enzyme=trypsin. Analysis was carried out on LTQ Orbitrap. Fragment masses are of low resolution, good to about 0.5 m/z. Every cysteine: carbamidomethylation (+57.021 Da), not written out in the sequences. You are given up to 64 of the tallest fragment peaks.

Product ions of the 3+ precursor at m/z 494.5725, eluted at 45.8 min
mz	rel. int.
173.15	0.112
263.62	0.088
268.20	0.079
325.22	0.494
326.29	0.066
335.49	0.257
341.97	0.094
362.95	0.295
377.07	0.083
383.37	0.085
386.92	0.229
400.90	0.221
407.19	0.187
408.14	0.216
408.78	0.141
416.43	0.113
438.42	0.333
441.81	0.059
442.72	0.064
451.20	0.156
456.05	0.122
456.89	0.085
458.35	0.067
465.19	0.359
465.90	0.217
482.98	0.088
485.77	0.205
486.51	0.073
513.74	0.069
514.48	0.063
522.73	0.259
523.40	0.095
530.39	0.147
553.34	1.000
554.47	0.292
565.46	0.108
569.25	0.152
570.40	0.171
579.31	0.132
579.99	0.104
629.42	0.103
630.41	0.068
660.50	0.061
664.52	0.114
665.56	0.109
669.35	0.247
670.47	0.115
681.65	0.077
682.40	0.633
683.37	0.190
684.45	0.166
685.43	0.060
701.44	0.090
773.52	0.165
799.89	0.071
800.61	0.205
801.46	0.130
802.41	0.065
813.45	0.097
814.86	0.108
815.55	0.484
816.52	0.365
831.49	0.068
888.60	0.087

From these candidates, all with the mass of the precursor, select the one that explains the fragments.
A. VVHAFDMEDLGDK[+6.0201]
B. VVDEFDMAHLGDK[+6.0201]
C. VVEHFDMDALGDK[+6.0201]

VVHAFDMEDLGDK[+6.0201], candidate A.

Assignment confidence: almost certain, 99%
Peak annotations: 268.20 is y_2, 325.22 is y_3, 335.49 is b_6++, 341.97 is y_6++, 400.90 is b_7++, 407.19 is b_4 or y_7++, 438.42 is y_4, 465.19 is b_8++ or y_8++, 513.74 is b_9-H2O++, 522.73 is b_9++, 553.34 is y_5, 579.31 is b_10++, 669.35 is b_6, 670.47 is b_6 iso1, 682.40 is y_6, 683.37 is y_6 iso1, 800.61 is b_7, 801.46 is b_7 iso1, 813.45 is y_7